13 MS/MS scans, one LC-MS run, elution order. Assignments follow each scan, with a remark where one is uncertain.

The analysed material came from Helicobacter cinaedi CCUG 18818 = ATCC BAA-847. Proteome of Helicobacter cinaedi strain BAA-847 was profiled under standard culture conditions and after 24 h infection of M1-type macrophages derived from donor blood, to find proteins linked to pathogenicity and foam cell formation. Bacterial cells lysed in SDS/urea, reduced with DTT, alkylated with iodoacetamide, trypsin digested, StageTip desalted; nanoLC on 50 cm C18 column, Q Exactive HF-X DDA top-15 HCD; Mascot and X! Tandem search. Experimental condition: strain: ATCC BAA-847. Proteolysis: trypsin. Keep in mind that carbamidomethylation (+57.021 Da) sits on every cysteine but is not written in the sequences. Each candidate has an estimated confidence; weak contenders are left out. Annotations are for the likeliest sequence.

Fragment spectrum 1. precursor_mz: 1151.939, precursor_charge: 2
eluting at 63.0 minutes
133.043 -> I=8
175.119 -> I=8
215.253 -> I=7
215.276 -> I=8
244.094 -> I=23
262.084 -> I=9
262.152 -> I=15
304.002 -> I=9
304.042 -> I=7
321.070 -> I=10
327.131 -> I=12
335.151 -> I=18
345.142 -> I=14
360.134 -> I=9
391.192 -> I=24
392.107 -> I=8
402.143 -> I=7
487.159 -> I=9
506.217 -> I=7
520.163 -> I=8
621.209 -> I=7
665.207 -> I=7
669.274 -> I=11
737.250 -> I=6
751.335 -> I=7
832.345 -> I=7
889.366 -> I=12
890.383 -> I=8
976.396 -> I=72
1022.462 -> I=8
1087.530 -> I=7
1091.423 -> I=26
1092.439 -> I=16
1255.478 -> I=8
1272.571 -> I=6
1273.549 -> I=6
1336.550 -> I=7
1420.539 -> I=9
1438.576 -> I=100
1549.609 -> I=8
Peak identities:
133.043 → imm C(cam)
175.119 → y1
244.094 → b2
262.084 → internal TC
262.152 → y2
321.070 → internal CC
327.131 → b3-H2O
345.142 → b3
360.134 → internal CAQ
391.192 → y3
392.107 → internal CCA
487.159 → b4-H2O
506.217 → y4
520.163 → internal CCAQ
665.207 → b5
669.274 → y5
832.345 → y6
889.366 → y7
976.396 → y8
1091.423 → y9
1420.539 → y12-H2O
1438.576 → y12
1549.609 → y13-NH3
Likeliest peptide: DQTCCAQPSYN(+0.98)SGYYDESR isolated at M+1
Confidence: 90%
Not ruled out: none in contention
Mods: deamidation on N11
Molecular formula: C93H132N26O39S2

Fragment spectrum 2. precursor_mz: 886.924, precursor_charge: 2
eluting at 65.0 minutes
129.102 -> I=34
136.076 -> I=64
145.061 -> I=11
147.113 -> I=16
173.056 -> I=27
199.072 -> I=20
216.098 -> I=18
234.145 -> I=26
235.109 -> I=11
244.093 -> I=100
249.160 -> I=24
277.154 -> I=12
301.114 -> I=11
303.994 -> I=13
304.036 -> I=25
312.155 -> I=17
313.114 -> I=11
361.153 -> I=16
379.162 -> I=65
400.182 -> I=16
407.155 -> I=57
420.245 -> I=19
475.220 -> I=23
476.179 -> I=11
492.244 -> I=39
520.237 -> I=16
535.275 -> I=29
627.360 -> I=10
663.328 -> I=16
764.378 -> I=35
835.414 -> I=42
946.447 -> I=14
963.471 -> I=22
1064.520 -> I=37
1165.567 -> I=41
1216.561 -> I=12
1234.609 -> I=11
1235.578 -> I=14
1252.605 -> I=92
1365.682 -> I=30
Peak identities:
129.102 → y1-H2O
136.076 → imm Y
145.061 → a2
147.113 → y1
173.056 → b2
216.098 → a3
234.145 → y2
235.109 → internal AY
244.093 → b3
249.160 → internal YL-CO
277.154 → internal YL
379.162 → a4
407.155 → b4
420.245 → y4
492.244 → a5
520.237 → b5
535.275 → y5
663.328 → y6
764.378 → y7
835.414 → y8
946.447 → y9-NH3
963.471 → y9
1064.520 → y10
1165.567 → y11
1235.578 → y12-NH3
1252.605 → y12
1365.682 → y13
Likeliest peptide: N(+0.98)GAYLSTTQATQDSVSK isolated at M+1
Confidence: 90%
Not ruled out: none in contention
Mods: deamidation on N1
Molecular formula: C73H118N20O31

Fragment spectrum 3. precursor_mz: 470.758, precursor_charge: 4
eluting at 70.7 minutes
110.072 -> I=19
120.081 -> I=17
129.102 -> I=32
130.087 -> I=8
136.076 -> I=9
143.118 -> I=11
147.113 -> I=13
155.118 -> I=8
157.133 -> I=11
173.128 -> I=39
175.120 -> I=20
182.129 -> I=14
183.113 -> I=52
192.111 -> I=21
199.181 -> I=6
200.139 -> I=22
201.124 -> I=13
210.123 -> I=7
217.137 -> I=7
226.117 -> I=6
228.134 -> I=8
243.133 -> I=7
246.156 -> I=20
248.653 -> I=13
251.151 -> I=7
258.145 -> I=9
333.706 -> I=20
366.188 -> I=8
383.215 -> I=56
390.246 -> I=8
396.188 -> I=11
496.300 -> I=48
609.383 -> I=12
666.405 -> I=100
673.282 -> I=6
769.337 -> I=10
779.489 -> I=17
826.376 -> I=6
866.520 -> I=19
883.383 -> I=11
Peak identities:
110.072 → imm H
173.128 → internal LS-CO
175.120 → y1
183.113 → internal LS-H2O
192.111 → y3(2+)
200.139 → a2
201.124 → internal LS
210.123 → b2-H2O
228.134 → b2
246.156 → y2
248.653 → y4(2+)
251.151 → internal LH
258.145 → internal KE
333.706 → y6(2+)
366.188 → y3-NH3
383.215 → y3
390.246 → y7(2+)
396.188 → b4-H2O
496.300 → y4
609.383 → y5
666.405 → y6
769.337 → b7-NH3
779.489 → y7
866.520 → y8
883.383 → b8-NH3
Likeliest peptide: QVADKEDNLSIGLLHAR isolated at M+1
Confidence: 99%
Not ruled out: none in contention
Mods: none
Molecular formula: C80H135N25O27

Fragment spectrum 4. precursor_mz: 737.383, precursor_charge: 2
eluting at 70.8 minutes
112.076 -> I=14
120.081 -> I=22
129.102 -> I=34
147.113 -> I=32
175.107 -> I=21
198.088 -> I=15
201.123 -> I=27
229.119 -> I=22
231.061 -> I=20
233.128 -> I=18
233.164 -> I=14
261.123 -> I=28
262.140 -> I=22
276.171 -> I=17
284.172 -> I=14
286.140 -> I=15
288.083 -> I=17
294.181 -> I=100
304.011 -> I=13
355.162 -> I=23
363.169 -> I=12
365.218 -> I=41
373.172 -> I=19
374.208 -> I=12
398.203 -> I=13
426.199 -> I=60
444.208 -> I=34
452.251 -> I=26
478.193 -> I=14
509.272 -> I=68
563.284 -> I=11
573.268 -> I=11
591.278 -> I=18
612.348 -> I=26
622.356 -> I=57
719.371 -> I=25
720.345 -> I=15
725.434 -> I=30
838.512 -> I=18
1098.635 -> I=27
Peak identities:
129.102 → y1-H2O
147.113 → y1
231.061 → b2
284.172 → y2
288.083 → b3
612.348 → y6
725.434 → y7
838.512 → y8
1098.635 → y10
Likeliest peptide: DDGSPYIIGTGIHK isolated at M+1
Confidence: 90%
Not ruled out: none in contention
Mods: none
Molecular formula: C65H101N17O22

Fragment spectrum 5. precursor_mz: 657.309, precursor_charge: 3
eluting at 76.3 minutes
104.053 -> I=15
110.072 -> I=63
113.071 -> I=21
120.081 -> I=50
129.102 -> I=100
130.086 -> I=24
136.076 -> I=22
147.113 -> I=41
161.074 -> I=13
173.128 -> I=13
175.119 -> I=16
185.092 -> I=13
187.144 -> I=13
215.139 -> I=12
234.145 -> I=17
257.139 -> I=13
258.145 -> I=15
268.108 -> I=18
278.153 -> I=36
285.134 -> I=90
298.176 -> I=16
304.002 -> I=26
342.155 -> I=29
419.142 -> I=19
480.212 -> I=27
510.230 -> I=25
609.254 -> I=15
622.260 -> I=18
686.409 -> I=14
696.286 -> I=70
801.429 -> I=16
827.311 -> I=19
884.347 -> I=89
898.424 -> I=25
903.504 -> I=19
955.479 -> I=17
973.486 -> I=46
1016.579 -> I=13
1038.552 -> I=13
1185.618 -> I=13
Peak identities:
104.053 → imm M
129.102 → y1-H2O
130.086 → y1-NH3
147.113 → y1
278.153 → y2
419.142 → internal SESD
480.212 → y4
609.254 → y5
686.409 → b6
696.286 → y6
801.429 → b7
884.347 → y8
955.479 → b9-H2O
973.486 → b9
Likeliest peptide: KTLTIEDN(+0.98)GIGMSESDMK
Confidence: 90%
Not ruled out: none in contention
Mods: deamidation on N8
Molecular formula: C80H136N20O33S2

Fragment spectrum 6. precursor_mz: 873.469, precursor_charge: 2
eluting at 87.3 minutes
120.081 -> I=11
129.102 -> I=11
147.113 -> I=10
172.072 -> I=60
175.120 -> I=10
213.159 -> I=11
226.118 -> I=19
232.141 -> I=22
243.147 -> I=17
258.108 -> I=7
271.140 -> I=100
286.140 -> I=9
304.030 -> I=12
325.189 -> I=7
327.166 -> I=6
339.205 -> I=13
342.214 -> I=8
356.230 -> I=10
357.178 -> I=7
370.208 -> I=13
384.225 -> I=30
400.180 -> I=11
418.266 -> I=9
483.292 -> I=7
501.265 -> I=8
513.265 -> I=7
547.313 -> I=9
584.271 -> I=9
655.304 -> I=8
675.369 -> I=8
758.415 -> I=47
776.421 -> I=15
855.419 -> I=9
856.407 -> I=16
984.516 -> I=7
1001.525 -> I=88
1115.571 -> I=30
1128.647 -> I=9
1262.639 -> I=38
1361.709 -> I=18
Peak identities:
120.081 → imm F
129.102 → y1-H2O
147.113 → y1
172.072 → b2
213.159 → internal VI
226.118 → internal PQ
243.147 → a3
258.108 → internal QE
271.140 → b3
327.166 → internal PQT
356.230 → a4
384.225 → b4
418.266 → y4
483.292 → b5
501.265 → y9(2+)
547.313 → y5
584.271 → internal PQTQE
655.304 → internal PQTQEA
675.369 → y6
776.421 → y7
1001.525 → y9
1115.571 → y10
1262.639 → y11
1361.709 → y12
Likeliest peptide: GNVIVFNPQTQEASIK isolated at M+1
Confidence: 99%
Not ruled out: none in contention
Mods: none
Molecular formula: C77H125N21O25

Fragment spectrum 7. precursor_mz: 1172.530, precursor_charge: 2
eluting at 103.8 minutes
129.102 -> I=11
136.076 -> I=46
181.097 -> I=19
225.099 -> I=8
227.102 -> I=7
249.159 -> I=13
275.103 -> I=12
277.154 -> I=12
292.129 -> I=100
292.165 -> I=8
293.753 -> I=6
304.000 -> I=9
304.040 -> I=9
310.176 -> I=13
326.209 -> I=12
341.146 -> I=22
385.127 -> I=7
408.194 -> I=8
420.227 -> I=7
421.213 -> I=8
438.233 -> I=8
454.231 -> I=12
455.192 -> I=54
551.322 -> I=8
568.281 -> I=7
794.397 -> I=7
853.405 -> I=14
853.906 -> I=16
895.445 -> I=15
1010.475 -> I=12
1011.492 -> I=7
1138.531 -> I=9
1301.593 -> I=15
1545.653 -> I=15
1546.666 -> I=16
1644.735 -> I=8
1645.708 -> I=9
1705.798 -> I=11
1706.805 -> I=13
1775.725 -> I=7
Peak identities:
129.102 → y1-H2O
136.076 → imm Y
249.159 → internal YI-CO
275.103 → b2-NH3
277.154 → internal YI
292.129 → b2
292.165 → y2-H2O
310.176 → y2
408.194 → internal YIM
421.213 → y3-NH3
438.233 → y3
455.192 → b3
551.322 → y4
568.281 → b4
794.397 → y6
895.445 → y7
1010.475 → y8
1138.531 → y9
1301.593 → y10
1545.653 → y12
1546.666 → y12 isotope
1644.735 → y13
1645.708 → b13-H2O
1775.725 → b14-NH3
Likeliest peptide: YQYIMVDEYQDTNELQYK isolated at M+1
Confidence: 99%
Not ruled out: none in contention
Mods: none
Molecular formula: C105H151N23O36S

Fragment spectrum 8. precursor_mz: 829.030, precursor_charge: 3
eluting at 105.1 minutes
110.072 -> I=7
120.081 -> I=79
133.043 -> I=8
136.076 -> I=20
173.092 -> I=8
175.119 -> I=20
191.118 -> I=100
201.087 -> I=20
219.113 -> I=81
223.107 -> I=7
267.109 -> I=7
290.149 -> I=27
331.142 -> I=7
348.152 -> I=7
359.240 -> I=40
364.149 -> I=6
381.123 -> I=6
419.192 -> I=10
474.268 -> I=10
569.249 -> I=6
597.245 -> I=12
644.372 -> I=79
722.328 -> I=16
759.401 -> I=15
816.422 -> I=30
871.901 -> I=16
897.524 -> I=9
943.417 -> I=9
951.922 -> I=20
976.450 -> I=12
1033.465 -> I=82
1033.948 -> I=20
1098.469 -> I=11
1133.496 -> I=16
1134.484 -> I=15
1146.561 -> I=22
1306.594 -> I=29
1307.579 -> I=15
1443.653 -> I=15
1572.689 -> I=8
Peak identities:
110.072 → imm H
120.081 → imm F
133.043 → imm C(cam)
136.076 → imm Y
173.092 → internal AE-CO
175.119 → y1
191.118 → a2
201.087 → internal AE
219.113 → b2
267.109 → internal EH
290.149 → b3
331.142 → internal CGI
359.240 → y3
364.149 → internal AEY
381.123 → internal YCG
419.192 → b4
474.268 → y4
644.372 → y6
722.328 → y13(2+)
759.401 → y7
816.422 → y8
871.901 → y16(2+)
951.922 → y17(2+)
976.450 → y9
1033.465 → y10
1133.496 → y20(2+)
1146.561 → y11
1306.594 → y12
1443.653 → y13
1572.689 → y14
Likeliest peptide: AFAEYCGIEHCIGCGN(+0.98)GLDALR isolated at M+1
Confidence: 90%
Not ruled out: none in contention
Mods: deamidation on N16
Molecular formula: C104H158N30O35S3

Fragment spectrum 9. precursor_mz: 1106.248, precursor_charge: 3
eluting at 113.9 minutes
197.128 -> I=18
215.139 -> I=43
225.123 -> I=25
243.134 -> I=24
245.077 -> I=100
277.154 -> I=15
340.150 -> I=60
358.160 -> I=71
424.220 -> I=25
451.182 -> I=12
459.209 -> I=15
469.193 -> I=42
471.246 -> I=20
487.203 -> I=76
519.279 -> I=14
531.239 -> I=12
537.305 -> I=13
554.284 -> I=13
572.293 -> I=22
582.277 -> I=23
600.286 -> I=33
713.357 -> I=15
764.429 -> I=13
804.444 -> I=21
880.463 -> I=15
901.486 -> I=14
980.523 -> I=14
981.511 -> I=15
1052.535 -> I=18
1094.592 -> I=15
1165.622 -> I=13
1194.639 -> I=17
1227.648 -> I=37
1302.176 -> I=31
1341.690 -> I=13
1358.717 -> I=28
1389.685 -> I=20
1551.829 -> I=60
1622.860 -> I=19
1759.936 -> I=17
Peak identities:
215.139 → a2
225.123 → b2-H2O
243.134 → b2
245.077 → internal DE
340.150 → b3-H2O
358.160 → b3
424.220 → y3
459.209 → a4
469.193 → b4-H2O
471.246 → internal LDEI
487.203 → b4
537.305 → y4
572.293 → a5
582.277 → b5-H2O
600.286 → b5
764.429 → y6
880.463 → y15(2+)
901.486 → y7
980.523 → y17(2+)
1194.639 → y21(2+)
1227.648 → y10
1302.176 → y23(2+)
1341.690 → y11
1358.717 → y24(2+)
1551.829 → y13
1622.860 → y14
1759.936 → y15
Likeliest peptide: ELDEILSQSDIISIHAPLNPQTHNLINYK isolated at M+1
Confidence: 99%
Not ruled out: none in contention
Mods: none
Molecular formula: C147H235N39O48

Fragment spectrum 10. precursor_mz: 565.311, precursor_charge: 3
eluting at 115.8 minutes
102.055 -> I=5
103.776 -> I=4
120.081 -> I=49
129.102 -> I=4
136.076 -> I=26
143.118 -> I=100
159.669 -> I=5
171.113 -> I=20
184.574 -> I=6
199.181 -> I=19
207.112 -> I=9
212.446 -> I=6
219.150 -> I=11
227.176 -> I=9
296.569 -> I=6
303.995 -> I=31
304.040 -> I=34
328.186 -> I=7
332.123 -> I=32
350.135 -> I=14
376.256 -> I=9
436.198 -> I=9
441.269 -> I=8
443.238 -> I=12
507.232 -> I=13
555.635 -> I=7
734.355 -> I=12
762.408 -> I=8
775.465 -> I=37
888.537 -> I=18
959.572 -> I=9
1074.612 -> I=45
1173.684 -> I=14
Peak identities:
102.055 → imm E
136.076 → imm Y
199.181 → a2
227.176 → b2
436.198 → y3
441.269 → b4
507.232 → y4
734.355 → y7
Likeliest peptide: LIVDLIYEGGLANM(+15.99)R isolated at M+1
Confidence: 70%
Not ruled out: none in contention

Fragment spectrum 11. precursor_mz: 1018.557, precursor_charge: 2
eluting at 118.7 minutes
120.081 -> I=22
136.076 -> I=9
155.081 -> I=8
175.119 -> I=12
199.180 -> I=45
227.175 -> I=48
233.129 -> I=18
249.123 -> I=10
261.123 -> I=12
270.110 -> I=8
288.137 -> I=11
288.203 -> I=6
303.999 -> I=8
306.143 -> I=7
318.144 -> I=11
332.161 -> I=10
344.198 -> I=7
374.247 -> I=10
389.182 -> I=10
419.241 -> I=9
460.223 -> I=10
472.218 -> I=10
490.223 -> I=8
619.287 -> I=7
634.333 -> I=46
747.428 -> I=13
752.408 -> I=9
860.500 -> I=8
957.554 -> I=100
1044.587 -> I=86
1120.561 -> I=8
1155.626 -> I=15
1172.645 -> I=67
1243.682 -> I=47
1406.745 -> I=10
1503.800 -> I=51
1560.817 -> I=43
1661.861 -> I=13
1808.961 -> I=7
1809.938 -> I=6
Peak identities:
120.081 → imm F
136.076 → imm Y
155.081 → internal GP
175.119 → y1
199.180 → a2
227.175 → b2
233.129 → internal PY-CO
249.123 → internal FT
261.123 → internal PY
288.203 → y2
306.143 → internal FTG
318.144 → internal GPY
332.161 → internal PYA
374.247 → b3
389.182 → internal GPYA
419.241 → y3
460.223 → internal ISQM
634.333 → y5
752.408 → y13(2+)
860.500 → y7
957.554 → y8
1044.587 → y9
1155.626 → y10-NH3
1172.645 → y10
1243.682 → y11
1406.745 → y12
1503.800 → y13
1560.817 → y14
1661.861 → y15
Likeliest peptide: IIFTGPYAQSPLISQMIR isolated at M+1
Confidence: 99%
Not ruled out: none in contention
Mods: none
Molecular formula: C94H151N23O25S

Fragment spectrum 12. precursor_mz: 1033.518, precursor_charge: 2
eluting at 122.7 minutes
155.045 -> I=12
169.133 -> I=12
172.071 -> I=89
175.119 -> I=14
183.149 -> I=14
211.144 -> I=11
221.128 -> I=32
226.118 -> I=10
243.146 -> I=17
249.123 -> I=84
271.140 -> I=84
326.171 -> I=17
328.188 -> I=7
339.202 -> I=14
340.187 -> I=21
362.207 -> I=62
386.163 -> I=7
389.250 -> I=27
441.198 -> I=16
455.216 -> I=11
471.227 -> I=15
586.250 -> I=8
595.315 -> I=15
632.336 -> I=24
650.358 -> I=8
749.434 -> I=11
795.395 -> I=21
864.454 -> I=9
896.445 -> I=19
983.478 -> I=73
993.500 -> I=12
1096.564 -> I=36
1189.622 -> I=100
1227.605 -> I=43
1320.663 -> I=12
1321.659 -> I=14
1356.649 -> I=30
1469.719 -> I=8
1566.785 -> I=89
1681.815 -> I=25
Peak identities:
155.045 → b2-NH3
172.071 → b2
175.119 → y1
183.149 → internal PL-CO
211.144 → internal PL
243.146 → a3
271.140 → b3
326.171 → internal IDP
328.188 → internal VID
340.187 → internal PLE
389.250 → y3
455.216 → internal DPLE
471.227 → internal PLEM
632.336 → y6
795.395 → y7
896.445 → y8
983.478 → y9
1096.564 → y10
1227.605 → y11
1356.649 → y12
1469.719 → y13
1566.785 → y14
1681.815 → y15
Likeliest peptide: GNVIDPLEMISTYGADTLR isolated at M+1
Confidence: 99%
Not ruled out: none in contention
Mods: none
Molecular formula: C89H145N23O31S

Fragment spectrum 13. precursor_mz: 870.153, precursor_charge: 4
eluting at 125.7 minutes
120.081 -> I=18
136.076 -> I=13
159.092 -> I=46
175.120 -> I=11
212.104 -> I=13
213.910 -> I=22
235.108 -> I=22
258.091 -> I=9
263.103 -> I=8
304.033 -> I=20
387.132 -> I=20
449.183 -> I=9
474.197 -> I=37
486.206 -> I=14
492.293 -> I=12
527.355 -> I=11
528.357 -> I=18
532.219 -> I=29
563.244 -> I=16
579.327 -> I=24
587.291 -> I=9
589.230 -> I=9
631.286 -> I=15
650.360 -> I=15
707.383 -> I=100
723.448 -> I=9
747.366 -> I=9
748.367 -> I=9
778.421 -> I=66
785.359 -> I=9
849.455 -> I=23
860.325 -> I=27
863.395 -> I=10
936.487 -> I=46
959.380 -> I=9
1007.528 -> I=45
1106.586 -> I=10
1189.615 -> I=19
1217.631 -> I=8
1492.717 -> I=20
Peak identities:
120.081 → imm F
136.076 → imm Y
159.092 → imm W
175.120 → y1
212.104 → internal PN
235.108 → a2
258.091 → internal PC
263.103 → b2
387.132 → internal PCE
449.183 → b3
474.197 → internal DPNF
492.293 → y4
532.219 → b4-H2O
579.327 → y5
631.286 → b5-H2O
650.360 → y6
707.383 → y7
778.421 → y8
849.455 → y9
936.487 → y10
1007.528 → y11
1106.586 → y12
1217.631 → y13-H2O
1492.717 → y15
Likeliest peptide: DFWTVTAQYGNIDPNFDPCEVASAAGASFVAR isolated at M+1
Confidence: 85%
Not ruled out: none in contention
Mods: only the fixed ones
Molecular formula: C155H222N40O50S